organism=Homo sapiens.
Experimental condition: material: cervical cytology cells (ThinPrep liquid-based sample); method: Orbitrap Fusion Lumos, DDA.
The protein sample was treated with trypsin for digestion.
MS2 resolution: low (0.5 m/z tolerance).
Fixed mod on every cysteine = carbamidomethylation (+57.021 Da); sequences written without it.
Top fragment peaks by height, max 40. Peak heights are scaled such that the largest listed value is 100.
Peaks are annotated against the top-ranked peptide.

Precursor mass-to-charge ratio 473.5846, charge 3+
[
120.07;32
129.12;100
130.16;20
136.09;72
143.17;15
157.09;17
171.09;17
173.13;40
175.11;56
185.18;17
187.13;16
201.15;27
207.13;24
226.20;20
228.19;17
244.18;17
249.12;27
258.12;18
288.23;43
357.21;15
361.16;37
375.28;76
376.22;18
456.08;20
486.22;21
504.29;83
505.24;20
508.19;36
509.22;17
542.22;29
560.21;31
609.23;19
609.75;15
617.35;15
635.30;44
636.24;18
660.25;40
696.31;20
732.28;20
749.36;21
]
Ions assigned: 175.11 -> y1, 288.23 -> y2, 504.29 -> y4, 635.30 -> y5, 749.36 -> y6, 660.25 -> y11++, 228.19 -> b2, 542.22 -> b5, 157.09 -> y1-H2O, 357.21 -> y3-H2O, 486.22 -> y4-H2O, 617.35 -> y5-H2O, 732.28 -> y6-NH3, 375.28 -> y3 or y6++, 505.24 -> y4 isotope, 636.24 -> y5 isotope
Candidates:
- VKSLNQNMESLR - 99%
Modified residues: none; Calculated mass: 1417.7347 Da; Matched intensity: 44%; Bonds covered: 8 of 11; Protein: Spectrin alpha chain, erythrocytic 1 (SPTA1, P02549); Organism: Homo sapiens; Precursor neutral mass: 1417.732 Da; Order not fixed by the main ion series: S3-N5, E9-S10